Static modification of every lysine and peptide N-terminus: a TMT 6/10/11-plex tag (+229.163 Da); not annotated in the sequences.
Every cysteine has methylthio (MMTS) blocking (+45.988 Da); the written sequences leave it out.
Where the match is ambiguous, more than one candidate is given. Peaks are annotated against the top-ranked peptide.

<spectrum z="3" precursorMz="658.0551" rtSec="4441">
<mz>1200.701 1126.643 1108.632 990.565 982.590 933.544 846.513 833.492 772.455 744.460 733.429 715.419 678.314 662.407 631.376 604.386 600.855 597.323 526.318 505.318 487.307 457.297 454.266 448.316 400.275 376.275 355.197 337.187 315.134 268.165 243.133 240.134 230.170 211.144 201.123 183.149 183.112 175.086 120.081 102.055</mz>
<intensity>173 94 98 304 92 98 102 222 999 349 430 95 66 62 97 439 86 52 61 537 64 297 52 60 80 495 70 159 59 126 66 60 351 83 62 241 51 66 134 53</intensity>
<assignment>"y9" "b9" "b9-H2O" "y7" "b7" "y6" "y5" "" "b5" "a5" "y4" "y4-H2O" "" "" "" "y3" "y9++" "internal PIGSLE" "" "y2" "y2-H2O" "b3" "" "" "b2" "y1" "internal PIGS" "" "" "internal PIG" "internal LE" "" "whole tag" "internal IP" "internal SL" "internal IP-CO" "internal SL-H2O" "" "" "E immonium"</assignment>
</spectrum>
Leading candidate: GIGW(+15.99)IPIGSLEVEK
Estimated confidence: favoured, 75%
Alternative assignments: none
Measured neutral mass: 1971.143 Da

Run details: The sample analysed here came from Mus musculus. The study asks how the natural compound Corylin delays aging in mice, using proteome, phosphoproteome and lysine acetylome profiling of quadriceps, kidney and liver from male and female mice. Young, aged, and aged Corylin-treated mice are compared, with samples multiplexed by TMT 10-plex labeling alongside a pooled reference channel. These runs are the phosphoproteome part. Sample details: strain: C57BL/6J; material: quadriceps muscle; extract: TiO2 phosphopeptide enrichment (acetyl-lysine flow-through); sex: female; mixed groups: young, aged, aged + Corylin, pooled reference. Protein cleavage by trypsin. Instrument used: Orbitrap Fusion Lumos.